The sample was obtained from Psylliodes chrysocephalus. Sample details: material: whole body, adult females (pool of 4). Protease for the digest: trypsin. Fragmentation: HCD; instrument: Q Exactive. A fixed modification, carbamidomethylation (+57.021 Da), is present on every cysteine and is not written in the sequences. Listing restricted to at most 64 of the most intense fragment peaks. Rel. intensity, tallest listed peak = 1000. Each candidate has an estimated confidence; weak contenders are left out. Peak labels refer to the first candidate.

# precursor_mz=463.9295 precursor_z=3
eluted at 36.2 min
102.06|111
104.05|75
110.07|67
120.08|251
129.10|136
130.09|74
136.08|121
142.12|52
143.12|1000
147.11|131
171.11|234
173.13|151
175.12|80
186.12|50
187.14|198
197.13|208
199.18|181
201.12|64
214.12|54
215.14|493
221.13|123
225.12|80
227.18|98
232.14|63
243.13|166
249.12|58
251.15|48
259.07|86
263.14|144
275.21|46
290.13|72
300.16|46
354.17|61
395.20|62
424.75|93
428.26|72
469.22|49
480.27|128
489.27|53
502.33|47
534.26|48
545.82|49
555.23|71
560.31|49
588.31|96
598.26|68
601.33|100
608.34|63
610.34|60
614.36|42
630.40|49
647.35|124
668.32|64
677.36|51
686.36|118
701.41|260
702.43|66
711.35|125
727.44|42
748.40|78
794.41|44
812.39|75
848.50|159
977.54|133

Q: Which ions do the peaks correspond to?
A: 147.11 y_1 +K, 275.21 y_2 +K, 502.33 y_4 +NL, 630.40 y_5 +Q, 848.50 y_7 +FA, 424.75 y_7^2+, 977.54 y_8 +E, 489.27 y_8^2+, 545.82 y_9^2+ +I, 610.34 y_10^2+ +E, 171.11 b_2 +GI, 300.16 b_3 +E, 129.10 y_1-H2O, 130.09 y_1-NH3, 480.27 y_8-H2O^2+, 601.33 y_10-H2O^2+, 143.12 a_2, 102.06 E immonium, 120.08 F immonium

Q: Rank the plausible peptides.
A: GIEIEFAQNLKK (prob. 99%)

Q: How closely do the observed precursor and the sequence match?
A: Error in ppm: +0.2 (calculated m/z 463.9294).